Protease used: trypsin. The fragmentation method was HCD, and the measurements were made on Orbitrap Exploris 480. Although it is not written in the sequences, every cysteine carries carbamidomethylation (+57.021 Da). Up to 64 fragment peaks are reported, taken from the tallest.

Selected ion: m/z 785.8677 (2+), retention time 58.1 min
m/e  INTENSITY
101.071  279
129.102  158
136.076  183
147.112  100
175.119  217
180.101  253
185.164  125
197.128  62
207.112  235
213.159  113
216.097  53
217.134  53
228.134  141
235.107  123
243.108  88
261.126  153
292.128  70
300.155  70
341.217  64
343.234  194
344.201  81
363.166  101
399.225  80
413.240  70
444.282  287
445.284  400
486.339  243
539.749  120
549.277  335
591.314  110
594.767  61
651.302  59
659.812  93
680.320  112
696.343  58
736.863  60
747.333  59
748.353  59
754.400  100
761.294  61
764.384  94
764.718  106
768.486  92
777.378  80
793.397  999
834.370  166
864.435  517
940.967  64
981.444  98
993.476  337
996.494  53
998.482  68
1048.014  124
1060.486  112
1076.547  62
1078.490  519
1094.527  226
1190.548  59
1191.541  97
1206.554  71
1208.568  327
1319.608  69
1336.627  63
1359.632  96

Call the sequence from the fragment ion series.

Neutral precursor mass: 1569.721 Da, from m/z 785.8677 at charge 2+.

From a start of water plus a proton (19.018), the y ions read from the C-terminal end:
y1 175.119: +156.101 = R
y 549.277: +374.158 = a gap of unknown composition
y 696.343: +147.066 = F
y 793.397: +97.054 = P
y 864.435: +71.038 = A
y 993.476: +129.041 = E
y 1094.527: +101.051 = T
y 1208.568: +114.041 = N
y 1336.627: +128.059 = Q
MH+ minus the last y ion: 234.10 = a gap (could be A + Y, or F + S, or H + P, in either order)

b ladder, read from the N-terminal end, beginning with a proton (1.007):
b2 235.107: +234.100 = a gap (could be A + Y, or F + S, or H + P, in either order)
b3 363.166: +128.059 = Q

So far the sequence reads [gap 234.100]QNTEAPF[gap 374.158]R, with masses in place of the unread parts.

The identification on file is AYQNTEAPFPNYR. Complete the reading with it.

AY accounts for the 234.100 gap (calc. 234.100).
PNY accounts for the 374.158 gap (calc. 374.159).
Total: 1569.721 Da calculated, 1569.721 Da from the precursor.

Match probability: 99%
Peak annotations: 101.071 imm(Q) | 136.076 imm(Y) | 175.119 y(1) | 207.112 a(2) | 216.097 internal NT | 235.107 b(2) | 243.108 internal QN | 292.128 internal YQ | 363.166 b(3) | 549.277 y(4) | 659.812 y(11)-H2O^2 | 696.343 y(5) | 793.397 y(6) | 864.435 y(7) | 993.476 y(8) | 1094.527 y(9) | 1190.548 y(10)-H2O | 1191.541 y(10)-NH3 | 1208.568 y(10) | 1319.608 y(11)-NH3 | 1336.627 y(11)
Looks chimeric with: IM[Oxidation]VDFKGDKVQPFSTNNENR, 3+, precursor 785.72. Ions: 261.126 b(2) | 747.333 y(6) | 834.370 y(7) | 981.444 y(8) | 1078.490 y(9) | 1206.554 y(10)